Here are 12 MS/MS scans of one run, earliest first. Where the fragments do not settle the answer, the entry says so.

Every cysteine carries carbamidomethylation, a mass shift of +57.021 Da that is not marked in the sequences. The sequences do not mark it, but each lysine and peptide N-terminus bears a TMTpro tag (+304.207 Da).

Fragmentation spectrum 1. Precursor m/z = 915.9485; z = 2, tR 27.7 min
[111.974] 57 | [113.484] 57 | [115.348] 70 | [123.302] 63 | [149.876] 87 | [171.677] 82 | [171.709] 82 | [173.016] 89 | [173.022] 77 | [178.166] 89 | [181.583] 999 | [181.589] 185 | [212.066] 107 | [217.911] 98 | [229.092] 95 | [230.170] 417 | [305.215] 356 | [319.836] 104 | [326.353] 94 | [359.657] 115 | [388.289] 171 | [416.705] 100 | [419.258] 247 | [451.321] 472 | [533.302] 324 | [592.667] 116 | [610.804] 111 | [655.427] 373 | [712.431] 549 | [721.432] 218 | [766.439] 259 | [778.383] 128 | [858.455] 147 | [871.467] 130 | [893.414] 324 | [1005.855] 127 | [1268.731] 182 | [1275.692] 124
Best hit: NNMNDGDSNNK (90%)
Bond coverage: 6 of 10
Identified fragments: 305.22 is cleaved tag; 419.26 is b1; 451.32 is y1; 533.30 is b2; 766.44 is y4; 778.38 is b4; 893.41 is b5

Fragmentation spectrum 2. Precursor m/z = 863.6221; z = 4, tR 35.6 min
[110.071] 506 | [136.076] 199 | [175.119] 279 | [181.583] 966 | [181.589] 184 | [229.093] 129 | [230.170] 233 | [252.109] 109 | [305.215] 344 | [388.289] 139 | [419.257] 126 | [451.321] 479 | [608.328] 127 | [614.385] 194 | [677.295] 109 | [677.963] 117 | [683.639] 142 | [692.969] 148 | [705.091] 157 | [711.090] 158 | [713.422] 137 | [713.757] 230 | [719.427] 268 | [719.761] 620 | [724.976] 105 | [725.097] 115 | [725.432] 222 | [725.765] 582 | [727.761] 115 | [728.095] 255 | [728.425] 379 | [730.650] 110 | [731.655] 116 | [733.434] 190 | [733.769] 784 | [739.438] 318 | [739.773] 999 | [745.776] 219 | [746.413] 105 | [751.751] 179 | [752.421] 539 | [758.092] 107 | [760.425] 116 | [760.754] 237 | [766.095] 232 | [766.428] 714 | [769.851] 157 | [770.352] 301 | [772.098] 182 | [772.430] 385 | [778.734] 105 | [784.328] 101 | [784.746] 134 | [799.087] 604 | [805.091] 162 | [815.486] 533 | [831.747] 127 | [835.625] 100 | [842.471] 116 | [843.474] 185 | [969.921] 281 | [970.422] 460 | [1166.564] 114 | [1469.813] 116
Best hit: NNNNNYRNDDSESNHNCY[Phospho]NNYK (40%); alternatively NNNNNYRNDDSES[Phospho]NHNCYNNYK (25%); alternatively NNNNNYRNDDS[Phospho]ESNHNCYNNYK (20%)
Identified fragments for the first candidate: 110.07 is imm(H); 136.08 is imm(Y); 305.22 is cleaved tag; 419.26 is b1; 451.32 is y1; 614.39 is y2; 728.43 is y3; 769.85 is b10^2+; 842.47 is y4; 969.92 is b14-17^2+; 970.42 is b14-17^2+ isotope

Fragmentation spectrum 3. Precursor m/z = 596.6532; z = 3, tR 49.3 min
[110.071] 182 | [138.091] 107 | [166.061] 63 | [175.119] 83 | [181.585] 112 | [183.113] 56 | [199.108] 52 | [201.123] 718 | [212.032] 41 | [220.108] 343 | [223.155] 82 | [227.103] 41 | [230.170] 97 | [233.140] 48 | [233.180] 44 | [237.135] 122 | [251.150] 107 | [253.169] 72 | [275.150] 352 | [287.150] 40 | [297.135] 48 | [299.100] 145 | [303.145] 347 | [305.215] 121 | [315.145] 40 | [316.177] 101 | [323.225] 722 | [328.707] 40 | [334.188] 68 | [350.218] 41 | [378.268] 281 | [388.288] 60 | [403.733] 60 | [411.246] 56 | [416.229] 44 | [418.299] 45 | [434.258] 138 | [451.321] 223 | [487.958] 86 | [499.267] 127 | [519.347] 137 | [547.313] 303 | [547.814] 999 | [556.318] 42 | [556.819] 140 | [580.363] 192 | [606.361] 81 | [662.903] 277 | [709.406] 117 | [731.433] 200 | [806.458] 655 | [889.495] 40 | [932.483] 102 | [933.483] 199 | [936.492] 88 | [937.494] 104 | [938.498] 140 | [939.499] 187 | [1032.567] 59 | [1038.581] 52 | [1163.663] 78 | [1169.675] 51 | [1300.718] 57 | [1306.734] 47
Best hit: LSTCTDPEEK (55%)
Identified fragments: 305.22 is cleaved tag; 403.73 is y4^2+; 418.30 is b1; 451.32 is y1; 580.36 is y2; 709.41 is y3; 806.46 is y4

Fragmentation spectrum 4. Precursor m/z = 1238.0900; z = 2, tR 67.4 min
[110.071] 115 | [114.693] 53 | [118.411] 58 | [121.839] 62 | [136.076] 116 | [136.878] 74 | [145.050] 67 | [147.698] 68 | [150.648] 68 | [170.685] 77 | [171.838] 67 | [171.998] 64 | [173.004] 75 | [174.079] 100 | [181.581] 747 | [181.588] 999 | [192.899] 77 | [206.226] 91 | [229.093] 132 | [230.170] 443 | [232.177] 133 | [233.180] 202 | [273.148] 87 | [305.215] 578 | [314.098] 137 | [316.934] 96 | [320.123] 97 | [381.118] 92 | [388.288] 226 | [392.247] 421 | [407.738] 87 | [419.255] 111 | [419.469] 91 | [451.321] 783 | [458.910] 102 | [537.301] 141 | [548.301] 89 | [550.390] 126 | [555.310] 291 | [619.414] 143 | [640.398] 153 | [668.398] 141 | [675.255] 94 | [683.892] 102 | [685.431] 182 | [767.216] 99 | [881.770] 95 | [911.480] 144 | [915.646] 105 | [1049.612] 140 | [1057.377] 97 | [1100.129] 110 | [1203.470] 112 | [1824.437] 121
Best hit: SYINENNNNNNYS[Phospho]VK (65%)
Identified fragments: 136.08 is imm(Y); 305.22 is cleaved tag; 392.25 is b1; 451.32 is y1; 537.30 is b2-18; 550.39 is y2; 555.31 is b2; 619.41 is y3-98; 640.40 is a3; 668.40 is b3; 911.48 is b5

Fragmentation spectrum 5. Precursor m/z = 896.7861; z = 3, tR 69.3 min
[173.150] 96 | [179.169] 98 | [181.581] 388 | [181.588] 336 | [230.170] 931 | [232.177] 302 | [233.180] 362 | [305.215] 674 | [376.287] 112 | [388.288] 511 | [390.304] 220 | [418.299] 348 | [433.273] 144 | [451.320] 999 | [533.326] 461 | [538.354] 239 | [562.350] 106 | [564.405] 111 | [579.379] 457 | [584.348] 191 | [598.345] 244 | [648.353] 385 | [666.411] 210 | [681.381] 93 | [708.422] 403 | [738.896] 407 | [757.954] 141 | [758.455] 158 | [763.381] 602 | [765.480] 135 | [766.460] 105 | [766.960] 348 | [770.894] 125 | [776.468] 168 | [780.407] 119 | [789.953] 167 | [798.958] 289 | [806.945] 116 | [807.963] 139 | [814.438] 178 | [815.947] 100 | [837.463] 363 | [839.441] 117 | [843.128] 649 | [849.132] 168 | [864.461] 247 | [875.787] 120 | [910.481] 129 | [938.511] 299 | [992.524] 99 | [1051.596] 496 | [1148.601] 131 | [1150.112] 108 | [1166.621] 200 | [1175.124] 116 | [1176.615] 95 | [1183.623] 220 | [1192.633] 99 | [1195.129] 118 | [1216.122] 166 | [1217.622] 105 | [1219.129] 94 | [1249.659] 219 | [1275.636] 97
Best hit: no reliable match

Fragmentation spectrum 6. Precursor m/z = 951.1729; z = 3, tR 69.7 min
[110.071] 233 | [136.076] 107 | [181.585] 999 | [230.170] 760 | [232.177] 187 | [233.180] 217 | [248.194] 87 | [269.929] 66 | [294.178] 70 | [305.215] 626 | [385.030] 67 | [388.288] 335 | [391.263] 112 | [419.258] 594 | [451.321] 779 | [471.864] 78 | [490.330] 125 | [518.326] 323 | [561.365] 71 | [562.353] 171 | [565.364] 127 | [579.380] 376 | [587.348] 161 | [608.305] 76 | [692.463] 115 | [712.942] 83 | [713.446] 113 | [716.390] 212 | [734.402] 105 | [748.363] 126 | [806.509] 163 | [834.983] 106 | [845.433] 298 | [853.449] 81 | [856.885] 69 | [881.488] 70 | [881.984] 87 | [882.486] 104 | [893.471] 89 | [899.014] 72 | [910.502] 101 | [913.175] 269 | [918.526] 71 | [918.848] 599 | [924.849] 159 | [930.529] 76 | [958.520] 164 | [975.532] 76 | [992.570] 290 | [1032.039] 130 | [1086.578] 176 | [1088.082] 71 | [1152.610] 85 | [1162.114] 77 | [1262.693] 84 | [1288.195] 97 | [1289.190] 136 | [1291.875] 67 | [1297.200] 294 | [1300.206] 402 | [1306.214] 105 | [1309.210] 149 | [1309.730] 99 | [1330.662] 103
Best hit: NVS[Phospho]EEIQENKGENIQK (99%)
Bond coverage: 8 of 15
Identified fragments: 305.22 is cleaved tag; 391.26 is a1; 419.26 is b1; 451.32 is y1; 490.33 is a2; 518.33 is b2; 561.37 is y2-18; 562.35 is y2-17; 579.38 is y2; 587.35 is b3-98; 692.46 is y3; 712.94 is y7^2+; 713.45 is y7^2+ isotope; 716.39 is b4-98; 806.51 is y4; 845.43 is b5-98; 881.49 is b10-98^2+; 881.98 is b10-98^2+ isotope; 882.49 is b10-98^2+ 2nd isotope; 958.52 is b6-98; 992.57 is y6; 1086.58 is b7-98; 1088.08 is b14-98^2+

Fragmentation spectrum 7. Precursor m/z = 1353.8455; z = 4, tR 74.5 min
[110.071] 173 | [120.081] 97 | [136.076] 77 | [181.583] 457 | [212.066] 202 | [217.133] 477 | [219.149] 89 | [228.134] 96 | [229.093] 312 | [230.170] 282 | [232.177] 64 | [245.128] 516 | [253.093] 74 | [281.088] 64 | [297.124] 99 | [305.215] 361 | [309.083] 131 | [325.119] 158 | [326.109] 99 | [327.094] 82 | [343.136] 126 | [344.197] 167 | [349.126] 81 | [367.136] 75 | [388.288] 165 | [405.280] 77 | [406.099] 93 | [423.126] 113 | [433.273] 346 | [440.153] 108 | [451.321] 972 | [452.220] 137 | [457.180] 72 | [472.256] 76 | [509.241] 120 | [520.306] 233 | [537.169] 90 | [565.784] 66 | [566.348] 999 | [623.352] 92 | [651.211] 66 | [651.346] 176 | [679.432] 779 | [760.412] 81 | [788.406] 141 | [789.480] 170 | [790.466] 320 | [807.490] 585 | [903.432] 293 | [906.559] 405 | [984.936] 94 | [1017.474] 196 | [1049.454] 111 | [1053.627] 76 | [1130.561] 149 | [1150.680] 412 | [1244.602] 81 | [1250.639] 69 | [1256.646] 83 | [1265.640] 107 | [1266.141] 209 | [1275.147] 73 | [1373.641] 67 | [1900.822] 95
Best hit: unassigned

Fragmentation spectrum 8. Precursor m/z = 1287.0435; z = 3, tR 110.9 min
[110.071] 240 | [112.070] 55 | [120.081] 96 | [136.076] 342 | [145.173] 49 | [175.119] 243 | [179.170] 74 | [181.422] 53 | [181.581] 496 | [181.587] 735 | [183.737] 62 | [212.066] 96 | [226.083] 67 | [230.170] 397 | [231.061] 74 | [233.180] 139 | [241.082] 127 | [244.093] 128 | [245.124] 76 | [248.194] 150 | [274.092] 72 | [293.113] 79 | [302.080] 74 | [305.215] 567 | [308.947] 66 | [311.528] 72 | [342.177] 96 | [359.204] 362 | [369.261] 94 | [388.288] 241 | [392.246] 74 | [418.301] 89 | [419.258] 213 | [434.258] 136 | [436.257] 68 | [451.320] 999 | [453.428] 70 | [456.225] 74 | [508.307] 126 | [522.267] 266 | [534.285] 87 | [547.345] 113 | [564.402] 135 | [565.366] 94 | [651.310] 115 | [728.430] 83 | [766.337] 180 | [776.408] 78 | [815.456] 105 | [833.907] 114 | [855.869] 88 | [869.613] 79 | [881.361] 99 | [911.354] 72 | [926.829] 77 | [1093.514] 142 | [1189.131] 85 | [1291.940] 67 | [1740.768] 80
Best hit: no confident match

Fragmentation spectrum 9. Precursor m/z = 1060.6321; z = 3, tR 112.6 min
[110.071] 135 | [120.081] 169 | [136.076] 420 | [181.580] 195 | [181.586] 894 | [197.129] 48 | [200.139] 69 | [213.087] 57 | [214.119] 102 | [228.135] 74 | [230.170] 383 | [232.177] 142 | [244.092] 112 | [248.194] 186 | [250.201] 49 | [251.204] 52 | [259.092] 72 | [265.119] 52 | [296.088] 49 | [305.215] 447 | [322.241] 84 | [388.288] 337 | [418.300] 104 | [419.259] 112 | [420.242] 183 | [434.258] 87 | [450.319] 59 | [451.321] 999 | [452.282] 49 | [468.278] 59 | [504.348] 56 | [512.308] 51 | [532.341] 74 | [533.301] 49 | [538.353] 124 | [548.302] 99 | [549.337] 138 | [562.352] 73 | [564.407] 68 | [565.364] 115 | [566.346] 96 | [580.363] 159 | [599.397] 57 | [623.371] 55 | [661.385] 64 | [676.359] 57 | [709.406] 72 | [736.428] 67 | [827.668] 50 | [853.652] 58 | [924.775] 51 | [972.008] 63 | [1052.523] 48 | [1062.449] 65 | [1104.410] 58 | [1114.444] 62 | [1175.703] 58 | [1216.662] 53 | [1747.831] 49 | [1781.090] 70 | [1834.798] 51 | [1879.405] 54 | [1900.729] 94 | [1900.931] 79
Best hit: no peptide assigned

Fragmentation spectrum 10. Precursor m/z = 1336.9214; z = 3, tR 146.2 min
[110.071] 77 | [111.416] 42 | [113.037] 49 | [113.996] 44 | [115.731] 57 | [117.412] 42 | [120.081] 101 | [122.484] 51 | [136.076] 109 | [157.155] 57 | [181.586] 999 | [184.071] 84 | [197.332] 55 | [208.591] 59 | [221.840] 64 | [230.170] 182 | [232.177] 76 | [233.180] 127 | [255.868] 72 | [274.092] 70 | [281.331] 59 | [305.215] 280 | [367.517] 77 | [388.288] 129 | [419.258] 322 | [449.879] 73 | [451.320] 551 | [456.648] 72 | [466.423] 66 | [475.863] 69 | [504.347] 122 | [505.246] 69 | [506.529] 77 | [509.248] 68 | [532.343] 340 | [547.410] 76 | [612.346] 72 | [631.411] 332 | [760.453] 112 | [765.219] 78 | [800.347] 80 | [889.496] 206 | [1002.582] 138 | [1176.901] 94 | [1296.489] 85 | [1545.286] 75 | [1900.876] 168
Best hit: no reliable match

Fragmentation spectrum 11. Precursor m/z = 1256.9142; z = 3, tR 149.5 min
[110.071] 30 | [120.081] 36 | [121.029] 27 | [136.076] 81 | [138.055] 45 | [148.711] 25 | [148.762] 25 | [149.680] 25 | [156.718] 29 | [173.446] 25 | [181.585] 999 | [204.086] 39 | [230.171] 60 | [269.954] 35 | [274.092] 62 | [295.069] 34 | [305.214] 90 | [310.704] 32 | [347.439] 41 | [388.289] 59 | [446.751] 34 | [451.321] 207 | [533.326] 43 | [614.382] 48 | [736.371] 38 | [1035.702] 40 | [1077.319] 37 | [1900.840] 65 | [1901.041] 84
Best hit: unidentified

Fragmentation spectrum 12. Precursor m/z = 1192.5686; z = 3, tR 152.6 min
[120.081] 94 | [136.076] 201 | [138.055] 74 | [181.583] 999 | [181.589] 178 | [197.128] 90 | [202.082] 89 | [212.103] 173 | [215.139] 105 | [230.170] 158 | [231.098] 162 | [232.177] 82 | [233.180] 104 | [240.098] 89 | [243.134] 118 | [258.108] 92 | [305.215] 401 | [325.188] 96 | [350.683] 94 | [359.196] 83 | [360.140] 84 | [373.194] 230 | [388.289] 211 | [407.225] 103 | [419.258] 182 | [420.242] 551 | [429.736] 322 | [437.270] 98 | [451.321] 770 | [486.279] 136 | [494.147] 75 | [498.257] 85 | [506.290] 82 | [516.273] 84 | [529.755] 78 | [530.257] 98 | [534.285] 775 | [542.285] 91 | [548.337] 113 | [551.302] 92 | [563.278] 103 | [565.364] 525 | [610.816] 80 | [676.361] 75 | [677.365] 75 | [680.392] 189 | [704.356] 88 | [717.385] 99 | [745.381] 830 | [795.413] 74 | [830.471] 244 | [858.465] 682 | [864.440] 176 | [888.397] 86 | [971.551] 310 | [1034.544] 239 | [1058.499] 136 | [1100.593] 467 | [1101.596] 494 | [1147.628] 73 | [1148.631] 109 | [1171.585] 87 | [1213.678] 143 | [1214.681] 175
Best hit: unidentified

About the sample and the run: Sampled organism(s): Plasmodium falciparum 3D7. Experimental condition: strain: 3D7; material: schizonts; treatment: compound 2 for 2 h then washout for 15 min; extract: phosphopeptides (SMOAC TiO2 and Fe-NTA), high pH reversed-phase fraction; tmt mix: PKG-GFP control, pkg T695A and pkg T695E lines (rapamycin treated), 3 biological x 2 technical replicates; fraction: 4. Protease for the digest: trypsin. Acquisition: HCD on Orbitrap Eclipse.